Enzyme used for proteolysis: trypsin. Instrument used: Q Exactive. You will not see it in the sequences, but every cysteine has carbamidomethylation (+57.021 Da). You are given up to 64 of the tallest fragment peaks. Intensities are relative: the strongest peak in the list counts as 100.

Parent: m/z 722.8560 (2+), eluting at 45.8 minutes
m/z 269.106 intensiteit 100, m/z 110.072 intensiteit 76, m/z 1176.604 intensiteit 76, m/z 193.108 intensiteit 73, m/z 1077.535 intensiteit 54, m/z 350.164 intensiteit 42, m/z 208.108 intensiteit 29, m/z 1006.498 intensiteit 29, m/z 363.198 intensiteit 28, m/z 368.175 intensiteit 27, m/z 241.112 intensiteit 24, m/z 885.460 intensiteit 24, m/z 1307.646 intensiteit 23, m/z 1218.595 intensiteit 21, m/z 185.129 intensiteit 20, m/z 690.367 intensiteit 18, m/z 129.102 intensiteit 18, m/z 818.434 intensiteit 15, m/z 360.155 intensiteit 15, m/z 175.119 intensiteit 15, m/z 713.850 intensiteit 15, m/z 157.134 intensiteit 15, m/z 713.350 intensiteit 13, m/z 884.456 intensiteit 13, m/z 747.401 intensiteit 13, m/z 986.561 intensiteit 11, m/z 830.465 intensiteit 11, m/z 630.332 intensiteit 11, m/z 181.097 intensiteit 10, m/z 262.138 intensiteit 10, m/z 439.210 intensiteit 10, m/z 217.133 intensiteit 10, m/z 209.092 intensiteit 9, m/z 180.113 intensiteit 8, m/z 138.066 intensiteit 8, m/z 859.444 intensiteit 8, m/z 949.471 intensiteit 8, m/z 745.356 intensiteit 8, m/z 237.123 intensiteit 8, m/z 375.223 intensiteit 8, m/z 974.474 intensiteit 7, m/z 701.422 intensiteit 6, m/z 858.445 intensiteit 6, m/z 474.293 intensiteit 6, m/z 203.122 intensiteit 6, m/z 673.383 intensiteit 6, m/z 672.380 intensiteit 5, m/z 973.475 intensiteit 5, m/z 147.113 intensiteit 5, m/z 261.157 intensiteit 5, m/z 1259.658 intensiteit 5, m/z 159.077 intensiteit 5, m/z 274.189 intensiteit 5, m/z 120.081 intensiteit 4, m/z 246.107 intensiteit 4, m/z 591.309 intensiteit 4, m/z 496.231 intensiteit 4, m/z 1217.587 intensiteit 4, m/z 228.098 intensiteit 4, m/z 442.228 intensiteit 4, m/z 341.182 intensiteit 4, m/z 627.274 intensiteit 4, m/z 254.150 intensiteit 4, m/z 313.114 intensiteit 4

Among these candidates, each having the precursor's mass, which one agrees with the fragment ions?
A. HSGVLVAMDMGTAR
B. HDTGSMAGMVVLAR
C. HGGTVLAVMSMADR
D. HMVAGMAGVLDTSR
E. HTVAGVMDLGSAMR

Final answer: D, HMVAGMAGVLDTSR.

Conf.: 99%
Fragment annotation:
y1	175.119
y3	363.198
y5	591.309
y7	747.401
y8	818.434
y9	949.471
y10	1006.498
y11	1077.535
y12	1176.604
y13	1307.646
b2	269.106
b3	368.175
b4	439.210
b5	496.231
b6	627.274
b3-18	350.164
a2	241.112
precursor-18^2	713.850
imm. H	110.072
Likely co-fragmented peptide: QPPFDLDAQQQR (2+, m/z 721.85): y5 630.332, y6 745.356, y7 858.445, y8 973.475, y10 1217.587